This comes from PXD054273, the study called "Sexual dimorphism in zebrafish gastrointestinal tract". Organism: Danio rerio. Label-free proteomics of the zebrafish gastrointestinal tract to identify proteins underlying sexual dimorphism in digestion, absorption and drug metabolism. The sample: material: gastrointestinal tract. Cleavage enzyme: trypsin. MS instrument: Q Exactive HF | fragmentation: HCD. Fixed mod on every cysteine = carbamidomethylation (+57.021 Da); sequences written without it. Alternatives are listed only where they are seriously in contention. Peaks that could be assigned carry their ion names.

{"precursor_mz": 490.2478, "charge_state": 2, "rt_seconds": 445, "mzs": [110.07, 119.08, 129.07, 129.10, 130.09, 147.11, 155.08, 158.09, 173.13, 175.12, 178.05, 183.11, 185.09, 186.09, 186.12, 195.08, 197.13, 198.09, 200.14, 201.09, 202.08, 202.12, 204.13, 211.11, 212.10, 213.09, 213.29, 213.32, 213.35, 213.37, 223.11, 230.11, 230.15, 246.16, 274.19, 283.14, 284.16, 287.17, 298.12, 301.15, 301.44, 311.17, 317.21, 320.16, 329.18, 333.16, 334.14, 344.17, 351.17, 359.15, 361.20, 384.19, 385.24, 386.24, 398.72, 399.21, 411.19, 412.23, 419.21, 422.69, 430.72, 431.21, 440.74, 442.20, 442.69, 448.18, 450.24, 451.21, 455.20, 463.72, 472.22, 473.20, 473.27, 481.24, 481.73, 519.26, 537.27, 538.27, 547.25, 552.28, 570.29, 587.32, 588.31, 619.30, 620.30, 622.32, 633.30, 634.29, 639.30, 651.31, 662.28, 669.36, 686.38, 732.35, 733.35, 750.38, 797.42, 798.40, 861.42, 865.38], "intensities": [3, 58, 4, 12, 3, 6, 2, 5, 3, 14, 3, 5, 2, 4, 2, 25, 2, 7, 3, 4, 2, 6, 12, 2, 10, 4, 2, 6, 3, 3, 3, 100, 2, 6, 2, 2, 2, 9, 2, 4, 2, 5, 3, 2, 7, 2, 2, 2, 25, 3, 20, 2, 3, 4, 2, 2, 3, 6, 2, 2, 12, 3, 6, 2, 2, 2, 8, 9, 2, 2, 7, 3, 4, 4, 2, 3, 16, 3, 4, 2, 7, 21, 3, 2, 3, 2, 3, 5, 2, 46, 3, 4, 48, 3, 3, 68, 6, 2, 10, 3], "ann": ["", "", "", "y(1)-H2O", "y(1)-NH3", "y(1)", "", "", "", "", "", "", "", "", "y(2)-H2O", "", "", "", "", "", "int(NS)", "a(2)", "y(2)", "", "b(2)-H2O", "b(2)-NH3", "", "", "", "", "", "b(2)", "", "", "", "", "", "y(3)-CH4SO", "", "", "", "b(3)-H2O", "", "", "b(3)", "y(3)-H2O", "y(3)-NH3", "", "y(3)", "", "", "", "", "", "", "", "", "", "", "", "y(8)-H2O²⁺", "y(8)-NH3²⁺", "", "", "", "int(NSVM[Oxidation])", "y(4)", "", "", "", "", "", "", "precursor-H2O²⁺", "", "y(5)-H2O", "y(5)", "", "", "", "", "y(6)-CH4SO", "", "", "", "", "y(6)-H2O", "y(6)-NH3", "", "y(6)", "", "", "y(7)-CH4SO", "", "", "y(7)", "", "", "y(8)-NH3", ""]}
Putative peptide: TQVNSVM[Oxidation]GK
Posterior probability: 0.99
Lower-ranked matches: none found
PTMs: oxidation on M7 | Mass error: +0.6 ppm | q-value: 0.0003 | Protein: Reticulon (rtn1a, Q4G5V7) | Species: Danio rerio